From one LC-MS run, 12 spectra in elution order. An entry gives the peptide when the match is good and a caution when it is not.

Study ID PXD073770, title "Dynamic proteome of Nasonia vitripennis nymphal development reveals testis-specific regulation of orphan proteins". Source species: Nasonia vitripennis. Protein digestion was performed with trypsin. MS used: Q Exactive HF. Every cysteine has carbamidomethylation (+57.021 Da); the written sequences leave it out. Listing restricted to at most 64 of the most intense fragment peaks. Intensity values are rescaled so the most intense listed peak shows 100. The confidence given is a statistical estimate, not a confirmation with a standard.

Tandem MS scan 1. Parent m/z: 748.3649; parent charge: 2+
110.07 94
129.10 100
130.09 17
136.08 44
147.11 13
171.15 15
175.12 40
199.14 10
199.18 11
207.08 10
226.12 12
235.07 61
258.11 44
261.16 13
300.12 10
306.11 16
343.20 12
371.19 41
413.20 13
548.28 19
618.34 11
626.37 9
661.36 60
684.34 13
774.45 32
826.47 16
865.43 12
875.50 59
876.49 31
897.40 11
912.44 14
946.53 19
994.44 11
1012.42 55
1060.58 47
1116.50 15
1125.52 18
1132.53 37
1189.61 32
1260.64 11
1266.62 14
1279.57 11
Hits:
  M(ox)SAENATILTNSAR via the M+1 peak - almost certain
Theoretical neutral mass: 1493.7144 Da
Intensity explained: 36%
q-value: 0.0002
From protein: Dynein beta chain, ciliary (A0A7M7H569)
Fragment ions:
110.07 94 none
129.10 100 none
130.09 17 none
136.08 44 none
147.11 13 none
171.15 15 none
175.12 40 y1
199.14 10 none
199.18 11 none
207.08 10 a2
226.12 12 none
235.07 61 b2
258.11 44 none
261.16 13 none
300.12 10 none
306.11 16 b3
343.20 12 none
371.19 41 none
413.20 13 none
548.28 19 y5
618.34 11 none
626.37 9 none
661.36 60 y6
684.34 13 none
774.45 32 y7
826.47 16 none
865.43 12 none
875.50 59 y8
876.49 31 none
897.40 11 none
912.44 14 none
946.53 19 y9
994.44 11 none
1012.42 55 none
1060.58 47 y10
1116.50 15 none
1125.52 18 none
1132.53 37 none
1189.61 32 y11
1260.64 11 y12
1266.62 14 none
1279.57 11 none

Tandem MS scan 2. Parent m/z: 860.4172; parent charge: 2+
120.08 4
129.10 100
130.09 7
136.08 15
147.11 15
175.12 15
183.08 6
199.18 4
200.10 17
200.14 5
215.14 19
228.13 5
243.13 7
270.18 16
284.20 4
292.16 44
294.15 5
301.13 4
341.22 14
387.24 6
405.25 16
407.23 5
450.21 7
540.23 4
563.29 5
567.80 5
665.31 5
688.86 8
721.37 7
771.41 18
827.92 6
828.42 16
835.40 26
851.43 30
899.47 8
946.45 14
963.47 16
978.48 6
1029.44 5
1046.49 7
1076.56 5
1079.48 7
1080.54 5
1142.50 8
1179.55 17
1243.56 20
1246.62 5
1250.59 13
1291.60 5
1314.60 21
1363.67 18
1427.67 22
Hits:
  YKLATSENFEELM(ox)K via the M+1 peak - almost certain
Theoretical neutral mass: 1717.8233 Da
Intensity explained: 54%
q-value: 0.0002
From protein: Fatty acid-binding protein, muscle (100120312, A0A7M7G8K8)
Fragment ions:
120.08 4 imm. F
129.10 100 y1-H2O
130.09 7 y1-NH3
136.08 15 imm. Y
147.11 15 y1
175.12 15 none
183.08 6 none
199.18 4 none
200.10 17 none
200.14 5 none
215.14 19 none
228.13 5 none
243.13 7 none
270.18 16 none
284.20 4 none
292.16 44 b2
294.15 5 y2
301.13 4 none
341.22 14 none
387.24 6 b3-H2O
405.25 16 b3
407.23 5 y3
450.21 7 none
540.23 4 none
563.29 5 none
567.80 5 none
665.31 5 y5
688.86 8 none
721.37 7 none
771.41 18 none
827.92 6 parent-CH4SO 2+
828.42 16 parent-CH4SO 2+ isotope
835.40 26 none
851.43 30 none
899.47 8 none
946.45 14 none
963.47 16 none
978.48 6 none
1029.44 5 none
1046.49 7 none
1076.56 5 none
1079.48 7 none
1080.54 5 none
1142.50 8 y9
1179.55 17 y10-CH4SO
1243.56 20 y10
1246.62 5 none
1250.59 13 y11-CH4SO
1291.60 5 none
1314.60 21 y11
1363.67 18 y12-CH4SO
1427.67 22 y12

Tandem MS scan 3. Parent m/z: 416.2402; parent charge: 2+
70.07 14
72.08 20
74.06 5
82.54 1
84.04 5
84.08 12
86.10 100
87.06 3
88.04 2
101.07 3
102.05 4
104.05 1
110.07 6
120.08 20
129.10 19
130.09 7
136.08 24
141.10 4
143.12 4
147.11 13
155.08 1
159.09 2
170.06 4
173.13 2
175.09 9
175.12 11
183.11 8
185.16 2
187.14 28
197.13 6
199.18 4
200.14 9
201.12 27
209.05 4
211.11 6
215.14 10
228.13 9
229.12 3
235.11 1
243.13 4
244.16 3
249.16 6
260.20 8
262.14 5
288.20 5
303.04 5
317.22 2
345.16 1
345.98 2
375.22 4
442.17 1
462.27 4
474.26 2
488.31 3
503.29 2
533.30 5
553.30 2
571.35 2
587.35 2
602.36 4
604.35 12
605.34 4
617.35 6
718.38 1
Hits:
  LNAAW(ox)LK - highly likely
Theoretical neutral mass: 830.4650 Da
Intensity explained: 42%
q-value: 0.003
Fragment ions:
70.07 14 none
72.08 20 none
74.06 5 none
82.54 1 none
84.04 5 none
84.08 12 imm. K-NH3
86.10 100 imm. L/I
87.06 3 imm. N
88.04 2 none
101.07 3 none
102.05 4 none
104.05 1 none
110.07 6 none
120.08 20 none
129.10 19 y1-H2O
130.09 7 y1-NH3
136.08 24 none
141.10 4 none
143.12 4 none
147.11 13 y1
155.08 1 none
159.09 2 imm. W
170.06 4 none
173.13 2 none
175.09 9 none
175.12 11 none
183.11 8 none
185.16 2 none
187.14 28 none
197.13 6 none
199.18 4 none
200.14 9 a2
201.12 27 none
209.05 4 none
211.11 6 b2-NH3
215.14 10 none
228.13 9 b2
229.12 3 none
235.11 1 none
243.13 4 none
244.16 3 none
249.16 6 none
260.20 8 y2
262.14 5 none
288.20 5 none
303.04 5 none
317.22 2 none
345.16 1 internal-AAW(ox)
345.98 2 none
375.22 4 none
442.17 1 none
462.27 4 y3
474.26 2 none
488.31 3 none
503.29 2 none
533.30 5 y4
553.30 2 none
571.35 2 none
587.35 2 none
602.36 4 none
604.35 12 y5
605.34 4 none
617.35 6 none
718.38 1 y6

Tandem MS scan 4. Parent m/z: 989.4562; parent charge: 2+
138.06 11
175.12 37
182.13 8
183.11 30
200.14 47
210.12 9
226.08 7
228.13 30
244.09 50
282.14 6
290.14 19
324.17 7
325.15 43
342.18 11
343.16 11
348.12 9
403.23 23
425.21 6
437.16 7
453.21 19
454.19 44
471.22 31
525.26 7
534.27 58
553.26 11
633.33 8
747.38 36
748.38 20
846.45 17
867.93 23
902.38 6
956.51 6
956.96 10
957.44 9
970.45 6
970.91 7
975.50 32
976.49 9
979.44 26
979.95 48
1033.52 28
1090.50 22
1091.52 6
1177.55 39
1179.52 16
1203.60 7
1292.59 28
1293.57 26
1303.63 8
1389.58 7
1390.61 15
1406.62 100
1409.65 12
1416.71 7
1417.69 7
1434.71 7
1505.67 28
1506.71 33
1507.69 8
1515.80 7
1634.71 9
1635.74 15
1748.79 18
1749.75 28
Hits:
  QVNEVNDSDEVNVMIDR via the M+2 peak - almost certain
Theoretical neutral mass: 1974.8953 Da
Intensity explained: 68%
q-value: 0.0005
From protein: Uncharacterized protein (A0A7M7H5T0)
Fragment ions:
138.06 11 none
175.12 37 y1
182.13 8 none
183.11 30 none
200.14 47 a2
210.12 9 b2-H2O
226.08 7 internal-NE-H2O
228.13 30 b2
244.09 50 internal-NE
282.14 6 none
290.14 19 y2
324.17 7 b3-H2O
325.15 43 b3-NH3
342.18 11 b3
343.16 11 internal-VNE
348.12 9 none
403.23 23 y3
425.21 6 none
437.16 7 none
453.21 19 b4-H2O
454.19 44 b4-NH3
471.22 31 b4
525.26 7 none
534.27 58 y4
553.26 11 b5-NH3
633.33 8 y5
747.38 36 y6
748.38 20 none
846.45 17 y7
867.93 23 none
902.38 6 none
956.51 6 none
956.96 10 none
957.44 9 none
970.45 6 none
970.91 7 none
975.50 32 y8
976.49 9 none
979.44 26 parent-H2O 2+
979.95 48 parent-NH3 2+
1033.52 28 none
1090.50 22 y9
1091.52 6 none
1177.55 39 y10
1179.52 16 none
1203.60 7 none
1292.59 28 y11
1293.57 26 none
1303.63 8 none
1389.58 7 y12-NH3
1390.61 15 none
1406.62 100 y12
1409.65 12 none
1416.71 7 none
1417.69 7 none
1434.71 7 none
1505.67 28 y13
1506.71 33 none
1507.69 8 none
1515.80 7 none
1634.71 9 y14
1635.74 15 none
1748.79 18 y15
1749.75 28 none

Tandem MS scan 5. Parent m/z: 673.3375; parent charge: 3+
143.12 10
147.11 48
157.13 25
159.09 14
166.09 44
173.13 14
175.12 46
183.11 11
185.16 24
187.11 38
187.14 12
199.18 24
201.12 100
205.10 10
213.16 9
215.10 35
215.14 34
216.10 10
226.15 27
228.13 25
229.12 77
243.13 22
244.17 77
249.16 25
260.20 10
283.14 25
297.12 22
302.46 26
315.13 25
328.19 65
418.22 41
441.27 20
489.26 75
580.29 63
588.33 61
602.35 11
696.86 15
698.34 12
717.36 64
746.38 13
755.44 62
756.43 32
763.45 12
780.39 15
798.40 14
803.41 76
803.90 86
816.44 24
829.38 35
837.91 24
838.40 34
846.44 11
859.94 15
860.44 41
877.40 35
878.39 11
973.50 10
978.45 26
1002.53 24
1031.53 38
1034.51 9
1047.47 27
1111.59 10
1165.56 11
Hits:
  LDIPKLDENTCEVAGWR via the M+2 peak - almost certain
Theoretical neutral mass: 2014.9782 Da
Intensity explained: 31%
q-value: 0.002
From protein: Beta-ureidopropionase (A0A7M7QPC0)
Fragment ions:
143.12 10 none
147.11 48 none
157.13 25 none
159.09 14 imm. W
166.09 44 none
173.13 14 none
175.12 46 y1
183.11 11 none
185.16 24 none
187.11 38 none
187.14 12 none
199.18 24 none
201.12 100 a2
205.10 10 none
213.16 9 none
215.10 35 none
215.14 34 none
216.10 10 none
226.15 27 none
228.13 25 internal-VAG
229.12 77 b2
243.13 22 none
244.17 77 none
249.16 25 none
260.20 10 none
283.14 25 none
297.12 22 none
302.46 26 none
315.13 25 none
328.19 65 none
418.22 41 y3
441.27 20 none
489.26 75 y4
580.29 63 none
588.33 61 y5
602.35 11 none
696.86 15 none
698.34 12 none
717.36 64 y6
746.38 13 none
755.44 62 none
756.43 32 none
763.45 12 none
780.39 15 none
798.40 14 none
803.41 76 none
803.90 86 none
816.44 24 none
829.38 35 y14-NH3 2+
837.91 24 y14 2+
838.40 34 none
846.44 11 none
859.94 15 none
860.44 41 none
877.40 35 y7
878.39 11 none
973.50 10 none
978.45 26 y8
1002.53 24 none
1031.53 38 none
1034.51 9 none
1047.47 27 none
1111.59 10 none
1165.56 11 none

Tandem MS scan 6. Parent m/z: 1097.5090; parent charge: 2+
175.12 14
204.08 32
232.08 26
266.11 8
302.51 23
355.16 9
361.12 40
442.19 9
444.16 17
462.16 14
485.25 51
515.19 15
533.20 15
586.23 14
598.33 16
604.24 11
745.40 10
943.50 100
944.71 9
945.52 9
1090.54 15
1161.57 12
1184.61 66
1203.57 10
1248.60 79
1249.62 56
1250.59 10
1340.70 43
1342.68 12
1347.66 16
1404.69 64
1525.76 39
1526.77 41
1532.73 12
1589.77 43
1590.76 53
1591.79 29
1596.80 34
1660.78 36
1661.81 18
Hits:
  CAETAAGQGVSAM(ox)PTFIFYR via the M+1 peak - highly likely
Theoretical neutral mass: 2192.0031 Da
Intensity explained: 72%
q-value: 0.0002
From protein: Thioredoxin-like protein 1 (100114636, A0A7M7LK12)
Fragment ions:
175.12 14 y1
204.08 32 a2
232.08 26 b2
266.11 8 none
302.51 23 none
355.16 9 none
361.12 40 b3
442.19 9 none
444.16 17 b4-H2O
462.16 14 b4
485.25 51 y3
515.19 15 b5-H2O
533.20 15 b5
586.23 14 b6-H2O
598.33 16 y4
604.24 11 b6
745.40 10 y5
943.50 100 y7
944.71 9 none
945.52 9 none
1090.54 15 y8
1161.57 12 y9
1184.61 66 y10-CH4SO
1203.57 10 none
1248.60 79 y10
1249.62 56 none
1250.59 10 none
1340.70 43 y12-CH4SO
1342.68 12 none
1347.66 16 y11
1404.69 64 y12
1525.76 39 none
1526.77 41 none
1532.73 12 y13
1589.77 43 y14
1590.76 53 y14 isotope
1591.79 29 none
1596.80 34 y15-CH4SO
1660.78 36 none
1661.81 18 none

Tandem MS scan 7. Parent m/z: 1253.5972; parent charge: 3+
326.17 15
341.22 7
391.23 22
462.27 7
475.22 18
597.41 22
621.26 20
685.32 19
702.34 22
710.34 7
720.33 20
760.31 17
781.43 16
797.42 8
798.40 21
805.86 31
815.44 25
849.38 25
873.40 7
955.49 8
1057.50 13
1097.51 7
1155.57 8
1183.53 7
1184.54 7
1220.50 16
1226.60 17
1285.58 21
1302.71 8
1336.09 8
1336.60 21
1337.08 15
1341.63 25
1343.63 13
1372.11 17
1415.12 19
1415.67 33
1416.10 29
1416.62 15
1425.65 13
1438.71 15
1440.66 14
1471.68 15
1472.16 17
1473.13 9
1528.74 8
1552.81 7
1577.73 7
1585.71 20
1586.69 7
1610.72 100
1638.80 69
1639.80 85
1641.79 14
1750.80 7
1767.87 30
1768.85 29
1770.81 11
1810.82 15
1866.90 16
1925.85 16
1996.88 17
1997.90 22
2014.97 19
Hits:
  ITEMLNLLSATPDM(ox)TIADSIPEDEEEYEKAPFK via the M+2 peak - highly likely
Theoretical neutral mass: 3755.7685 Da
Intensity explained: 37%
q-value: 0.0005
From protein: Eukaryotic translation initiation factor 3 subunit C (A0A7M7QF20)
Fragment ions:
326.17 15 b3-H2O
341.22 7 internal-LNL
391.23 22 y3
462.27 7 y4
475.22 18 b4
597.41 22 none
621.26 20 none
685.32 19 b6-NH3
702.34 22 b6
710.34 7 none
720.33 20 none
760.31 17 none
781.43 16 none
797.42 8 b7-H2O
798.40 21 b7-NH3
805.86 31 y13 2+
815.44 25 b7
849.38 25 none
873.40 7 none
955.49 8 none
1057.50 13 none
1097.51 7 y19-NH3 2+
1155.57 8 none
1183.53 7 none
1184.54 7 none
1220.50 16 none
1226.60 17 none
1285.58 21 y22 2+
1302.71 8 none
1336.09 8 y23 2+
1336.60 21 y23 2+ isotope
1337.08 15 none
1341.63 25 none
1343.63 13 none
1372.11 17 none
1415.12 19 y25 2+
1415.67 33 none
1416.10 29 none
1416.62 15 none
1425.65 13 none
1438.71 15 none
1440.66 14 none
1471.68 15 y26 2+
1472.16 17 none
1473.13 9 none
1528.74 8 b14-H2O
1552.81 7 none
1577.73 7 none
1585.71 20 none
1586.69 7 none
1610.72 100 y13
1638.80 69 none
1639.80 85 none
1641.79 14 y29 2+
1750.80 7 none
1767.87 30 none
1768.85 29 none
1770.81 11 none
1810.82 15 y15
1866.90 16 none
1925.85 16 y16
1996.88 17 y17
1997.90 22 none
2014.97 19 none

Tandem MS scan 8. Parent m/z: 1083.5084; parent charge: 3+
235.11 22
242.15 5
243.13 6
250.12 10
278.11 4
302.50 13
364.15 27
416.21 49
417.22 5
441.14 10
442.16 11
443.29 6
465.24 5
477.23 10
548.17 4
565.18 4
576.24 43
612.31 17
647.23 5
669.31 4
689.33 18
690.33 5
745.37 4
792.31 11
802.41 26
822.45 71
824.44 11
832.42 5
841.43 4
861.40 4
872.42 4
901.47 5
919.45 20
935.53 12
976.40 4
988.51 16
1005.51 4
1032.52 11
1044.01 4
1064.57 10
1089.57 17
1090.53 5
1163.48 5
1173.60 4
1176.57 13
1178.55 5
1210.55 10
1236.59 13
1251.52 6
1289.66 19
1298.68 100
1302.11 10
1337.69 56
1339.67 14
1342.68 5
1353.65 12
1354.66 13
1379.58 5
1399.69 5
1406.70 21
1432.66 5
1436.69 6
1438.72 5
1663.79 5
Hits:
  NYDGDVQSDSVAQGFGSLGLM(ox)TSVLLCPDGK via the M+2 peak - almost certain
Theoretical neutral mass: 3245.4857 Da
Intensity explained: 30%
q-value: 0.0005
From protein: Isocitrate dehydrogenase [NADP] (A0A7M7GAJ9)
Fragment ions:
235.11 22 none
242.15 5 none
243.13 6 none
250.12 10 a2
278.11 4 b2
302.50 13 none
364.15 27 none
416.21 49 y4
417.22 5 none
441.14 10 none
442.16 11 none
443.29 6 none
465.24 5 none
477.23 10 none
548.17 4 none
565.18 4 b5
576.24 43 y5
612.31 17 none
647.23 5 b6-NH3
669.31 4 none
689.33 18 y6
690.33 5 none
745.37 4 none
792.31 11 b7
802.41 26 y7
822.45 71 none
824.44 11 none
832.42 5 y16 2+
841.43 4 none
861.40 4 none
872.42 4 none
901.47 5 y8
919.45 20 none
935.53 12 none
976.40 4 none
988.51 16 y9
1005.51 4 none
1032.52 11 none
1044.01 4 none
1064.57 10 none
1089.57 17 y10
1090.53 5 none
1163.48 5 none
1173.60 4 none
1176.57 13 none
1178.55 5 none
1210.55 10 none
1236.59 13 y11
1251.52 6 b12
1289.66 19 none
1298.68 100 none
1302.11 10 none
1337.69 56 none
1339.67 14 none
1342.68 5 none
1353.65 12 none
1354.66 13 none
1379.58 5 b13
1399.69 5 none
1406.70 21 y13
1432.66 5 none
1436.69 6 none
1438.72 5 none
1663.79 5 none

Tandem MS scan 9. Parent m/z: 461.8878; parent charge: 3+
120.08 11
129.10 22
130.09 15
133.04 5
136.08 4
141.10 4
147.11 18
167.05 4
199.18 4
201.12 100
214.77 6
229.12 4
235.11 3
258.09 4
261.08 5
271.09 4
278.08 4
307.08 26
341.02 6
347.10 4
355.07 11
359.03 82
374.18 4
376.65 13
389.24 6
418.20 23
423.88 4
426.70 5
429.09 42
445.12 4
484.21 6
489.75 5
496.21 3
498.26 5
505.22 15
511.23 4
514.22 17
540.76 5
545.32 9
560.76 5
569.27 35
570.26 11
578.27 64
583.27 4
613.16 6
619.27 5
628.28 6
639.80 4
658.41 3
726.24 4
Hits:
  DICADILGVLEK + a calcium ion in place of two protons (+37.947 Da) (site open) - highly likely
From protein: 14-3-3 protein epsilon (100114066, A0A7M7H8P9)
Fragment ions:
120.08 11 none
129.10 22 y1-H2O
130.09 15 y1-NH3
133.04 5 imm. C(cam)
136.08 4 none
141.10 4 none
147.11 18 y1
167.05 4 none
199.18 4 none
201.12 100 a2
214.77 6 none
229.12 4 b2
235.11 3 none
258.09 4 none
261.08 5 none
271.09 4 none
278.08 4 none
307.08 26 none
341.02 6 none
347.10 4 none
355.07 11 none
359.03 82 none
374.18 4 none
376.65 13 none
389.24 6 y3
418.20 23 none
423.88 4 none
426.70 5 none
429.09 42 none
445.12 4 none
484.21 6 none
489.75 5 y9-NH3 2+
496.21 3 none
498.26 5 y9 2+
505.22 15 none
511.23 4 none
514.22 17 none
540.76 5 none
545.32 9 y5
560.76 5 none
569.27 35 y10-H2O 2+
570.26 11 none
578.27 64 y10 2+
583.27 4 none
613.16 6 b5
619.27 5 none
628.28 6 none
639.80 4 none
658.41 3 y6
726.24 4 b6

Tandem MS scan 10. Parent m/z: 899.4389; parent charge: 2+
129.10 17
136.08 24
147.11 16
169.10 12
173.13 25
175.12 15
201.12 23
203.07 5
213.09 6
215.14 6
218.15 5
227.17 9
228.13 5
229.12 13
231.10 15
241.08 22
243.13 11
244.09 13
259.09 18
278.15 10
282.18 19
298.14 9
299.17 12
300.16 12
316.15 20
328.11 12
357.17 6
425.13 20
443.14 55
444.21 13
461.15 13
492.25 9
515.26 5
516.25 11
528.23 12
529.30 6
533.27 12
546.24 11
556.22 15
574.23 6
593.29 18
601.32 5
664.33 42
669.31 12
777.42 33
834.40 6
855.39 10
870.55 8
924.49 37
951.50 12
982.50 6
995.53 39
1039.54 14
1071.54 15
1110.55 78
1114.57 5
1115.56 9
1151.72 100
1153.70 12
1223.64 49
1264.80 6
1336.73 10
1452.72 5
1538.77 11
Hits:
  EESDLLDAFIATDVMK via the M+1 peak - almost certain
Theoretical neutral mass: 1795.8550 Da
Intensity explained: 59%
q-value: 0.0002
From protein: EndoU domain-containing protein (100123127, A0A7M7TAS4)
Fragment ions:
129.10 17 y1-H2O
136.08 24 none
147.11 16 y1
169.10 12 none
173.13 25 none
175.12 15 none
201.12 23 internal-DL-CO
203.07 5 internal-SD
213.09 6 none
215.14 6 none
218.15 5 none
227.17 9 internal-LL
228.13 5 none
229.12 13 internal-DL
231.10 15 a2
241.08 22 b2-H2O
243.13 11 none
244.09 13 none
259.09 18 b2
278.15 10 y2
282.18 19 none
298.14 9 internal-SDL-H2O
299.17 12 none
300.16 12 internal-LDA
316.15 20 internal-SDL
328.11 12 b3-H2O
357.17 6 none
425.13 20 none
443.14 55 b4-H2O
444.21 13 none
461.15 13 b4
492.25 9 y4
515.26 5 none
516.25 11 none
528.23 12 none
529.30 6 none
533.27 12 none
546.24 11 a5
556.22 15 b5-H2O
574.23 6 b5
593.29 18 y5
601.32 5 none
664.33 42 y6
669.31 12 b6-H2O
777.42 33 y7
834.40 6 y15 2+
855.39 10 none
870.55 8 none
924.49 37 y8
951.50 12 none
982.50 6 none
995.53 39 y9
1039.54 14 none
1071.54 15 none
1110.55 78 y10
1114.57 5 none
1115.56 9 none
1151.72 100 none
1153.70 12 none
1223.64 49 y11
1264.80 6 none
1336.73 10 y12
1452.72 5 none
1538.77 11 y14

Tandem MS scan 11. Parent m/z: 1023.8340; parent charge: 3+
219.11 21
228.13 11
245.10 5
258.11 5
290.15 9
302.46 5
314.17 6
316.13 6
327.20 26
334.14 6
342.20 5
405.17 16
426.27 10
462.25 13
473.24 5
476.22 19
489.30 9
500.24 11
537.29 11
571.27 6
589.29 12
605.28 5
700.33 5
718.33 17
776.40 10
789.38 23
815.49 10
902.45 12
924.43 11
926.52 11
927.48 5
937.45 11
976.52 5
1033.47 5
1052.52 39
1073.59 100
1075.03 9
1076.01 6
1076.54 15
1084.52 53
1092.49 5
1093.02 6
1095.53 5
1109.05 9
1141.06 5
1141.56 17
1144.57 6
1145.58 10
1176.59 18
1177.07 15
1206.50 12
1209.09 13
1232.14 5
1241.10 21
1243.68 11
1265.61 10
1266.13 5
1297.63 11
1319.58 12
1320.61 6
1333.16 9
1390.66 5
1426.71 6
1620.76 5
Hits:
  AFADALEAIPM(ox)ALAENCGLPSINSLSEVK with a sodium ion in place of a proton (+21.982 Da) (unlocalised) - about even
Fragment ions:
219.11 21 b2
228.13 11 internal-IN
245.10 5 internal-PM(ox)
258.11 5 internal-ADA
290.15 9 b3
302.46 5 none
314.17 6 internal-ALE
316.13 6 internal-PM(ox)A
327.20 26 none
334.14 6 internal-FAD
342.20 5 none
405.17 16 b4
426.27 10 none
462.25 13 y4
473.24 5 none
476.22 19 b5
489.30 9 none
500.24 11 none
537.29 11 y10 2+
571.27 6 none
589.29 12 b6
605.28 5 none
700.33 5 b7-H2O
718.33 17 b7
776.40 10 y7
789.38 23 b8
815.49 10 none
902.45 12 b9
924.43 11 none
926.52 11 none
927.48 5 none
937.45 11 none
976.52 5 y9
1033.47 5 none
1052.52 39 y20-CH4SO 2+
1073.59 100 y10
1075.03 9 none
1076.01 6 y20-NH3 2+
1076.54 15 none
1084.52 53 y20 2+
1092.49 5 none
1093.02 6 none
1095.53 5 none
1109.05 9 y21-CH4SO 2+
1141.06 5 y21 2+
1141.56 17 none
1144.57 6 y22-CH4SO 2+
1145.58 10 none
1176.59 18 y22 2+
1177.07 15 none
1206.50 12 none
1209.09 13 none
1232.14 5 none
1241.10 21 y23 2+
1243.68 11 y12
1265.61 10 none
1266.13 5 none
1297.63 11 y24 2+
1319.58 12 none
1320.61 6 none
1333.16 9 y25 2+
1390.66 5 y26 2+
1426.71 6 none
1620.76 5 none

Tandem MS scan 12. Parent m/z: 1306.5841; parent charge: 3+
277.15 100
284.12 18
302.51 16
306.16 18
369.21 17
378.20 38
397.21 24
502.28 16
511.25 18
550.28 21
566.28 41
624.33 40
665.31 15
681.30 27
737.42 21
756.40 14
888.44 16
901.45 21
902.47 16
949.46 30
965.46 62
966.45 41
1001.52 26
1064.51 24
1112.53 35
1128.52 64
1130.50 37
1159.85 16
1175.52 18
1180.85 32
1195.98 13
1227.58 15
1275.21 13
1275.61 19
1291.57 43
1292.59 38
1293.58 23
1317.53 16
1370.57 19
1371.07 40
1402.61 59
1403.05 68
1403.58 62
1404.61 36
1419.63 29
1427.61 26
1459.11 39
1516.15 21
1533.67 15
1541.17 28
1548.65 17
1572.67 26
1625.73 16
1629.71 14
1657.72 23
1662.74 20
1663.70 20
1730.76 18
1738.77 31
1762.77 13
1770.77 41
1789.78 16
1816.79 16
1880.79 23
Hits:
  IYTPEGLNILGNMIEGNADSMNEQYYGNIDM(ox)LMR plus a sodium ion in place of a proton (+21.982 Da), site not determined - less likely
  IYTPEGLNILGNMIEGNADSMNEQYYGNIDMLM(ox)R with a sodium ion in place of a proton (+21.982 Da) (unlocalised) - less likely
The site of the modification is ambiguous.
Fragment ions, taking the likeliest candidate:
277.15 100 b2
284.12 18 internal-PEG
302.51 16 none
306.16 18 y2
369.21 17 none
378.20 38 b3
397.21 24 internal-PEGL
502.28 16 y4-CH4SO
511.25 18 internal-PEGLN
550.28 21 none
566.28 41 y4
624.33 40 internal-PEGLNI
665.31 15 none
681.30 27 y5
737.42 21 none
756.40 14 b7-H2O
888.44 16 b8
901.45 21 y8-CH4SO
902.47 16 none
949.46 30 none
965.46 62 y8
966.45 41 none
1001.52 26 b9
1064.51 24 y9-CH4SO
1112.53 35 none
1128.52 64 y9
1130.50 37 none
1159.85 16 none
1175.52 18 none
1180.85 32 y31 3+
1195.98 13 none
1227.58 15 y10-CH4SO
1275.21 13 none
1275.61 19 none
1291.57 43 y10
1292.59 38 none
1293.58 23 none
1317.53 16 none
1370.57 19 none
1371.07 40 none
1402.61 59 y11-NH3
1403.05 68 none
1403.58 62 none
1404.61 36 none
1419.63 29 y11
1427.61 26 none
1459.11 39 y25 2+
1516.15 21 none
1533.67 15 none
1541.17 28 none
1548.65 17 y12
1572.67 26 y27 2+
1625.73 16 y29-CH4SO 2+
1629.71 14 none
1657.72 23 y29 2+
1662.74 20 y13
1663.70 20 none
1730.76 18 none
1738.77 31 y31-CH4SO 2+
1762.77 13 none
1770.77 41 y31 2+
1789.78 16 none
1816.79 16 y15-CH4SO
1880.79 23 y15